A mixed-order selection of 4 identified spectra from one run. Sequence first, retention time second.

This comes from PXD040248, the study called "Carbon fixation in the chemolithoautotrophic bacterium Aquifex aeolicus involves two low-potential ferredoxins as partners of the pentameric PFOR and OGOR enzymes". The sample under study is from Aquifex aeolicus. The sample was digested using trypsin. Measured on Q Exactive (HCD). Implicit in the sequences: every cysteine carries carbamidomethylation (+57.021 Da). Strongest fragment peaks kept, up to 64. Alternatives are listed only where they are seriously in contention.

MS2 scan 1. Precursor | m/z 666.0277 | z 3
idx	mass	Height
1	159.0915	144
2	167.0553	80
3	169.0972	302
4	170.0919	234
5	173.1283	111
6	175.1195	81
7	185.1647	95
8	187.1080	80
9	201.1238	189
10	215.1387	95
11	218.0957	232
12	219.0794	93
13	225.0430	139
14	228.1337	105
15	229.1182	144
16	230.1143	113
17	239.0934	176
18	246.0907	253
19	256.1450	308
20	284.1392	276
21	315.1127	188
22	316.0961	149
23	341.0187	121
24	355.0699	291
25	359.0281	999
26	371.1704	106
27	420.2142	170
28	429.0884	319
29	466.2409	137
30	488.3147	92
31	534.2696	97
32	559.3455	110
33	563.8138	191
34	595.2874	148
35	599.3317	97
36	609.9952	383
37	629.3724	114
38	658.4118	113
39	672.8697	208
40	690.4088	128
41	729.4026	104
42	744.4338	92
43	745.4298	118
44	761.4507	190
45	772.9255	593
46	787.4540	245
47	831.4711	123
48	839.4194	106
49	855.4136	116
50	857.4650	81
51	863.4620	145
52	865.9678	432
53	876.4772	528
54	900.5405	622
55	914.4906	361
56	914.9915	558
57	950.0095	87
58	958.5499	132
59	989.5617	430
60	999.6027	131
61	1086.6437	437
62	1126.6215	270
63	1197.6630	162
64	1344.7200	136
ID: PAPWSIFAHLDATTVLTR, 0.99
Peak annotations: 772.93 y14(2+); 914.99 y16(2+) M+1; 876.48 y8; 865.97 y15(2+); 989.56 y9; 610.00 y16(3+); 914.49 y16(2+); 169.10 b2; 1126.62 y10; 672.87 y12(2+); 563.81 y10(2+); 761.45 y7; 1197.66 y11; 159.09 immonium W; 1344.72 y12; 690.41 y6; 371.17 int. PWS; 729.40 y13(2+); 534.27 int. WSIF; 599.33 y11(2+); 488.31 y4; 950.01 y17(2+); 175.12 y1
Retention time: 138.1 min

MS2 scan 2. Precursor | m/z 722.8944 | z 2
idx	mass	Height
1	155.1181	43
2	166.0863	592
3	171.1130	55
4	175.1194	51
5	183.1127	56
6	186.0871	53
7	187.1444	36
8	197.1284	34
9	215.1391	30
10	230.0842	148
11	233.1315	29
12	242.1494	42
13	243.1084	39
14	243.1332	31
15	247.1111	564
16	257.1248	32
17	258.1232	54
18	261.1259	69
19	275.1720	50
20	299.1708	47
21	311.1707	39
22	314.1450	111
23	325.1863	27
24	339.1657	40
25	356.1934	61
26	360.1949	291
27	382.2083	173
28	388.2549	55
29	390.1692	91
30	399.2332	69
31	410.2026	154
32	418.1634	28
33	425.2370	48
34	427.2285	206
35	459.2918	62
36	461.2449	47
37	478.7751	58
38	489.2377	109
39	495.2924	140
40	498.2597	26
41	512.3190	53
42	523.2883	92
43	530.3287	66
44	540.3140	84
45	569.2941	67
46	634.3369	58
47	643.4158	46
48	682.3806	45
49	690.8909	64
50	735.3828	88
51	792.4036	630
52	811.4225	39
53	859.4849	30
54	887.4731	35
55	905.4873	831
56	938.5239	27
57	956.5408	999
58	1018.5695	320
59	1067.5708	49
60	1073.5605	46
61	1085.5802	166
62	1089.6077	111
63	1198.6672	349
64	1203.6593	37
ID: LGANAILGTSMAVAR, 0.90
Peak annotations: 905.49 y9; 792.40 y8; 1018.57 y10; 427.23 b5; 410.20 b5-17; 1089.61 y11; 314.15 int. GANA; 523.29 b6-17; 735.38 y7; 540.31 b6; 399.23 y4-17; 356.19 b4; 634.34 y6; 171.11 b2; 512.32 a6; 175.12 y1; 299.17 int. NAI; 242.15 b3; 339.17 b4-17; 243.11 int. GAN; 1203.66 y12; 887.47 y9-18; 257.12 int. ANA
Probable second peptide in the scan: VM[Oxidation]LEPSEIAALGAK/2 at m/z 722.89, with 247.11 b2; 275.17 y3; 360.19 b3; 388.25 y4; 459.29 y5; 489.24 b4; 530.33 y6; 643.42 y7; 859.48 y9; 956.54 y10; 1085.58 y11; 1198.67 y12
Retention time: 112.3 min

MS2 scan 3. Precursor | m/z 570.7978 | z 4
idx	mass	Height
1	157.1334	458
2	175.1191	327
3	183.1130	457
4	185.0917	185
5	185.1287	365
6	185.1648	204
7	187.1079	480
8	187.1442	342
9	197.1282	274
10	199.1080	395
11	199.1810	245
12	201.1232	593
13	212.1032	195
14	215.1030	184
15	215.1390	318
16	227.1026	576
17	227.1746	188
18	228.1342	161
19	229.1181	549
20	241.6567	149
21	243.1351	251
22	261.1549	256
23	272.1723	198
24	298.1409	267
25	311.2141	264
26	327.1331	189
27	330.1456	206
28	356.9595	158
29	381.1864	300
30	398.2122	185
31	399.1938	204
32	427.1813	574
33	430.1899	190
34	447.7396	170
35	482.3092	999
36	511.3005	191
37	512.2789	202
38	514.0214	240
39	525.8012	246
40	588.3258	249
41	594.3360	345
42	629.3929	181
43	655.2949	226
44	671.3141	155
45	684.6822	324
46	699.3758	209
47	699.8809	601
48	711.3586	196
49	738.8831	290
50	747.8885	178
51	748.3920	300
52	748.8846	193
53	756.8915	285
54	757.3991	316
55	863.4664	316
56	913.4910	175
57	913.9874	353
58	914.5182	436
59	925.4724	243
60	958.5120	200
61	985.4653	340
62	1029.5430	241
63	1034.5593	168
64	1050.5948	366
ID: IDPEAEINPNHPN[Deamidated]LTILHNK, 0.85
Peak annotations: 699.88 y12(2+); 201.12 a2; 427.18 int. PEAE; 229.12 b2; 1050.59 y9; 913.99 y16(2+) M+1; 594.34 y10(2+); 684.68 y18(3+); 757.40 y13(2+) M+1; 381.19 y3-17; 748.39 y13-17(2+); 756.89 y13(2+); 298.14 int. PEA; 261.15 y2; 525.80 y9(2+); 655.29 b6; 511.30 y4; 398.21 y3; 747.89 y13-18(2+); 913.49 y16(2+)
Retention time: 105.2 min

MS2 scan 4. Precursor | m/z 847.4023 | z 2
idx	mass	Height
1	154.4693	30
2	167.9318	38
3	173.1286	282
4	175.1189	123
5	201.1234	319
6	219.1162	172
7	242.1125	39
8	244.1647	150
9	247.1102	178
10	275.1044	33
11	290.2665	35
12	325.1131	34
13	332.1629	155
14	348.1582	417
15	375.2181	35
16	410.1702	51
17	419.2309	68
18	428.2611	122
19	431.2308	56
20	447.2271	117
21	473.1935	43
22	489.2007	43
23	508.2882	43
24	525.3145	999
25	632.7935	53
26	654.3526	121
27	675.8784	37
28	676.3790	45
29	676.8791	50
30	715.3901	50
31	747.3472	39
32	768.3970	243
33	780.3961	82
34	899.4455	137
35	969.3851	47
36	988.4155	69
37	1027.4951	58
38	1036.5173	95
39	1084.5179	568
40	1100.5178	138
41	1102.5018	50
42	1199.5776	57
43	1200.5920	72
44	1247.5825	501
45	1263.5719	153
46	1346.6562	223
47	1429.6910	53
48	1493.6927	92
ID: TVM[Oxidation]VYGQMNEPPGVR, 0.99
Peak annotations: 525.31 y5; 1084.52 y10; 1247.58 y11; 348.16 b3; 201.12 b2; 173.13 a2; 768.40 y7; 1346.66 y12; 247.11 int. VM[Oxidation]; 219.12 int. VM[Oxidation]-28; 899.45 y8; 175.12 y1; 428.26 y4; 654.35 y6; 447.23 b4; 1493.69 y13; 419.23 a4; 1027.50 y9; 1429.69 y13-64; 508.29 y5-17; 747.35 y13(2+)
Retention time: 89.7 min